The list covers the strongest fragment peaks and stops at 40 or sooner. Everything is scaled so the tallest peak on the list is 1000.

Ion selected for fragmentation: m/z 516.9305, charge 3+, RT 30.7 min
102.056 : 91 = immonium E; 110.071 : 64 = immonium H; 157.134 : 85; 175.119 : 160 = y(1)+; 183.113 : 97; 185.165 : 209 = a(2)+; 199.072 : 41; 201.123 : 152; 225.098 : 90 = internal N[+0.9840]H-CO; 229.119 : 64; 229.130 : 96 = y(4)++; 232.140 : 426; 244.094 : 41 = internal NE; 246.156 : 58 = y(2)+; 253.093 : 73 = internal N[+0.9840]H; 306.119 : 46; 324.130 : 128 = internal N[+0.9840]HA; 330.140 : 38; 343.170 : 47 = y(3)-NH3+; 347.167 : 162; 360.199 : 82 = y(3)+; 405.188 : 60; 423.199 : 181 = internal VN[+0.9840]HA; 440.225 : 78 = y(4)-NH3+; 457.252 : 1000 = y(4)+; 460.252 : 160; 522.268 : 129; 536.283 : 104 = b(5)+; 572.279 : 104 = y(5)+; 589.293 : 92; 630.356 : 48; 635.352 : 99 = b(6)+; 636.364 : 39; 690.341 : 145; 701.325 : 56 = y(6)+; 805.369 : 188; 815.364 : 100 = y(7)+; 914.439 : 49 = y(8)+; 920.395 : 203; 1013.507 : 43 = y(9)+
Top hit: IVN[+0.9840]HAVVNEDPNAR
Conf.: 90%
Elemental formula: C65H105N21O23
Precursor error: +0.3 ppm
Matched intensity: 58%
Backbone bonds with an ion: 9 of 13
Observed mass: 1547.770 Da

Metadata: Source organism: Drosophila melanogaster. The digest was prepared with trypsin. For these measurements the instrument was Q Exactive and fragmentation was done by HCD.